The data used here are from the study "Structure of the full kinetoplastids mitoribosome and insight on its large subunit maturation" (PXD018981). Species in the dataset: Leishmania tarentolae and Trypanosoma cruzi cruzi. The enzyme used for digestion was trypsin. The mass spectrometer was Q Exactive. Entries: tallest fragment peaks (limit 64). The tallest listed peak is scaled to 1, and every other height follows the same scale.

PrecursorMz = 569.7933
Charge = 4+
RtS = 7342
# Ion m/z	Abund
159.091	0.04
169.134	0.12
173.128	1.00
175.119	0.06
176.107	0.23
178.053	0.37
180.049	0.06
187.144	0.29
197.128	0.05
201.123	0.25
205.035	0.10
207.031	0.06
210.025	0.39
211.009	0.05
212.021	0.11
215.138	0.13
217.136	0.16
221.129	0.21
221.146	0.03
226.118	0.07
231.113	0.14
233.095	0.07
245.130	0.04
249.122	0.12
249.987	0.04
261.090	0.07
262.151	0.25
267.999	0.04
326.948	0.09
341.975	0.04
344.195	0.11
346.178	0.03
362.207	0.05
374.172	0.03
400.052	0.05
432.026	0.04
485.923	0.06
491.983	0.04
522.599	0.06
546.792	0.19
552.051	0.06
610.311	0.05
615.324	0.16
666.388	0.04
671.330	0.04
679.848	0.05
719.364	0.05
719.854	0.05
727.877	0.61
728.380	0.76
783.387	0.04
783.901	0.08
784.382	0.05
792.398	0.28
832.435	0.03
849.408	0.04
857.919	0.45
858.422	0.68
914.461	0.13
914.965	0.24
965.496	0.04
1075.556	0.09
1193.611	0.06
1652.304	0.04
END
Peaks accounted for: 175.119 is y1 +R, 262.151 is y2 +S, 546.792 is y9^2+, 615.324 is y10^2+ +H, 727.877 is y12^2+ +PQ, 792.398 is y13^2+ +E, 857.919 is y14^2+ +M, 914.461 is y15^2+ +L, 201.123 is b2 +SL, 1075.556 is y9-17, 719.364 is y12-17^2+, 783.387 is y13-18^2+, 849.408 is y14-17^2+, 783.901 is b13-18^2+, 784.382 is b13-17^2+, 173.128 is a2, 344.195 is internal LFT-18, 346.178 is internal TLM, 362.207 is internal LFT, 374.172 is internal LME, 728.380 is y12^2+ iso1, 858.422 is y14^2+ iso1, 914.965 is y15^2+ iso1
Top candidate: SLFTLMEPQHPFRSTLESR (99%)
Formula: C101H158N28O30S; Calculated monoisotopic mass: 2275.1419 Da; Explained intensity: 60%; Bonds covered: 9 of 18; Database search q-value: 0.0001; Measured neutral mass: 2275.144 Da; Stretches of unproven order: S1-L2, F3-T4, P8-Q9, P11-E17